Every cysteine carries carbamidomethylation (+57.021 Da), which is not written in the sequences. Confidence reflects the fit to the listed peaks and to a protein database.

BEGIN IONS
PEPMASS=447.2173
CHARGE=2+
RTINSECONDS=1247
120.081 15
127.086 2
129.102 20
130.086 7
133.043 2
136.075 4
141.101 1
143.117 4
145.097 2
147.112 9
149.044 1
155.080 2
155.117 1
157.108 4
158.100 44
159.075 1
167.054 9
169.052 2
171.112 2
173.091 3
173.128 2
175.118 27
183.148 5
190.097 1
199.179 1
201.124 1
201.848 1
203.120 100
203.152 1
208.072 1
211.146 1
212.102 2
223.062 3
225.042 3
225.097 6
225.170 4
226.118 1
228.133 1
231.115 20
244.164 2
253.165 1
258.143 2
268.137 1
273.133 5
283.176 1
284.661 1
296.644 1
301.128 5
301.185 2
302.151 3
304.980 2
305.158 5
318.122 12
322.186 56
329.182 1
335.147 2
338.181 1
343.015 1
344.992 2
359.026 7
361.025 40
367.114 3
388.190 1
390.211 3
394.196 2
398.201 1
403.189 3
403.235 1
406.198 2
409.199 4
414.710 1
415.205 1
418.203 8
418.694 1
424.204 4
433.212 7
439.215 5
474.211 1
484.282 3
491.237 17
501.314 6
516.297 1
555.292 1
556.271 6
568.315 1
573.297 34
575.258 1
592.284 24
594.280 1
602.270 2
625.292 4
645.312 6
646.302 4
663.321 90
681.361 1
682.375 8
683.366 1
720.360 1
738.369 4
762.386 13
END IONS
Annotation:
133.043,imm(C(cam))
143.117,int. VA-CO
145.097,int. AT-CO
155.080,int. AT-H2O
157.108,y1-H2O
159.075,int. TG
171.112,int. VA
173.091,int. AT
175.118,y1
203.120,a2
231.115,b2
258.143,int. TGV
296.644,y5(2+)
302.151,b3
318.122,y2-NH3
329.182,int. VATG
335.147,y2
474.211,y4-NH3
491.237,y4
575.258,y5-NH3
592.284,y5
645.312,y6-H2O
663.321,y6
762.386,y7
Call: MVATGVCR (prob. 99%)
Modifications: only the fixed ones; Formula: C35H64N12O11S2; Theoretical neutral mass: 892.4259 Da; Mass error: -6.5 ppm; Backbone bonds with an ion: 6 of 7; Source protein: Alcohol dehydrogenase 1 (Adh1, P00329); Protein's organism: Mus musculus; Neutral mass: 892.420 Da
Probably mixed in: RITSDFR [z=2] - y2 322.186, b5 573.297, y5 625.292, b6 720.360, y6 738.369

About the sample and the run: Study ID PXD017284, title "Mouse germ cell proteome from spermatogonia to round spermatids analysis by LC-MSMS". The sample derives from Mus musculus. Sample details: material: male germ cells; fraction: fraction 3. Digestion of the proteins employed trypsin. Recorded with HCD fragmentation (instrument: Q Exactive HF).